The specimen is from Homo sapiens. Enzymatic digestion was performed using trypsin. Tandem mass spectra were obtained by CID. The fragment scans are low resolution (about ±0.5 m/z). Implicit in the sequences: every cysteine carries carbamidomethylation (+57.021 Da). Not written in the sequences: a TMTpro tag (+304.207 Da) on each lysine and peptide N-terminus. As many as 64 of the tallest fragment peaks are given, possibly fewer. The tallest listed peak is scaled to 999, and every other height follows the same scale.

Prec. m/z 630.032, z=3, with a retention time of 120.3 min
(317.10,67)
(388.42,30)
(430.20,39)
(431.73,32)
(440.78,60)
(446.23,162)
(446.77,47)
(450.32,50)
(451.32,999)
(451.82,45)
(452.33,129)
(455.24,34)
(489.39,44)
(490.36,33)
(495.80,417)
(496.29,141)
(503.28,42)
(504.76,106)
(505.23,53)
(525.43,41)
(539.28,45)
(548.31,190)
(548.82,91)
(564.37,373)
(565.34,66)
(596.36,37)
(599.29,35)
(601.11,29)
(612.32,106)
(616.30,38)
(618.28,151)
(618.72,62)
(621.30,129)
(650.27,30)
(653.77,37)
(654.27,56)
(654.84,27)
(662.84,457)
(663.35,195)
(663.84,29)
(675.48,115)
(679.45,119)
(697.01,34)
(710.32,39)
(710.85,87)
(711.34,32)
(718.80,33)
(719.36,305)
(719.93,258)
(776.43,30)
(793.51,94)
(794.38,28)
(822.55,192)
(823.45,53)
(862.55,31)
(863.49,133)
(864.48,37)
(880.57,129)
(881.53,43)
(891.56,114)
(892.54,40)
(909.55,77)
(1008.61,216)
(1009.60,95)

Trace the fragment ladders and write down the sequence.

A precursor at m/z 630.032 with charge 3+ means a neutral mass of 1887.074 Da.

From the C-terminus, the y series, with water plus one proton (19.018) as its origin:
y1 451.32: +432.30 = K(+304.21)
y2 564.37: +113.05 = L/I
y3 679.45: +115.08 = D
y4 793.51: +114.06 = N
y5 880.57: +87.06 = S
Delta (MH+ - last y): 1007.51 = an unread stretch

b ladder as read from the N-terminus, with a proton (1.007) as the base:
b2 489.39: +488.38 = possibly A + L/I, or P + S, after taking off the terminal +304.21
b3 675.48: +186.09 = W
b4 822.55: +147.07 = F
b5 909.55: +87.00 = S
b6 1008.61: +99.06 = V

These singly charged ions give only part of the sequence: (488.38 Da)WFSVSNDLK. L = Leu or Ile.

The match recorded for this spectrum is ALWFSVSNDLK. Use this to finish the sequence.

The gap of 488.38 is (tmtpro)-AL, calculated 488.328.
Peptide mass: 1887.075 Da (calculated).

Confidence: 99%
Peak assignments: y1 +K = 451.32, y2 +L = 564.37, y3 +D = 679.45, y4 +N = 793.51, y5 +S = 880.57, y5 2+ = 440.78, b2 +AL = 489.39, b3 +W = 675.48, b4 +F = 822.55, b5 +S = 909.55, b5 2+ = 455.24, b6 +V = 1008.61, b6 2+ = 504.76, b7 2+ +S = 548.31, b9 2+ +ND = 662.84, b10 2+ +L = 719.36, y4-NH3 = 776.43, y5-H2O = 862.55, y5-NH3 = 863.49, b5-H2O = 891.56, b5-H2O 2+ = 446.23, b6-H2O 2+ = 495.80, y2 isotope = 565.34, y4 isotope = 794.38, b4 isotope = 823.45, y5-NH3 isotope = 864.48, y5 isotope = 881.53, b5-H2O isotope = 892.54, b6 isotope = 1009.60